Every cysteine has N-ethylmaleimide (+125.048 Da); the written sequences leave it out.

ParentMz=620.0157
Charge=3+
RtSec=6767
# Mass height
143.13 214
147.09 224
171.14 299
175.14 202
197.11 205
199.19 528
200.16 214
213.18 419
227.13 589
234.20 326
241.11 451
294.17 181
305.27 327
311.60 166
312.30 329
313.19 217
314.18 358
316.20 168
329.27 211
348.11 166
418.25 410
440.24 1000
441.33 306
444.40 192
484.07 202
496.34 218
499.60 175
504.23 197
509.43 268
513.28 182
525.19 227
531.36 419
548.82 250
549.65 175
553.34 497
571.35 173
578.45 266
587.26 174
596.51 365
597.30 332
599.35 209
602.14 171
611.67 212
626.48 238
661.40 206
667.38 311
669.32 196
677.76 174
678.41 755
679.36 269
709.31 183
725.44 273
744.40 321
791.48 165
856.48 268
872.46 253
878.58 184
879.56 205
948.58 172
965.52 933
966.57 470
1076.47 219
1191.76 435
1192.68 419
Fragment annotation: 147.09 -> y1 +K; 234.20 -> y2 +S; 305.27 -> y3 +A; 418.25 -> y4 +I; 531.36 -> y5 +I; 678.41 -> y6 +F; 791.48 -> y7 +L; 878.58 -> y8 +S; 965.52 -> y9 +S; 1191.76 -> y11 +PE; 596.51 -> y11(2+); 241.11 -> b2 +(+26)-TL; 312.30 -> b3 +A; 440.24 -> b4 +Q; 553.34 -> b5 +L; 667.38 -> b6 +N; 856.48 -> b16(2+); 661.40 -> y6-NH3; 948.58 -> y9-NH3; 294.17 -> b3-H2O; 213.18 -> a2; 441.33 -> b4 isotope; 679.36 -> y6 isotope; 966.57 -> y9 isotope
Possible sequences:
- (+26)-TLAQLNPESSLFIIASK, 0.75
Observed mass: 1857.025 Da

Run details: Species listed for the study: Homo sapiens and Mus musculus. In situ TCA precipitation, lysis with NEM thiol blocking, acetone re-precipitation, in-gel trypsin digestion; C18 nanoLC 130-min gradient, Orbitrap Fusion Lumos with FAIMS (-40/-55/-70 V), DDA with HCD and ion-trap MS2. Recorded for this sample: extract: in-gel tryptic digest. The proteins underwent trypsin digestion. Spectra were recorded on Orbitrap Fusion Lumos using HCD fragmentation. Expect fragment mass errors of up to 0.5 m/z.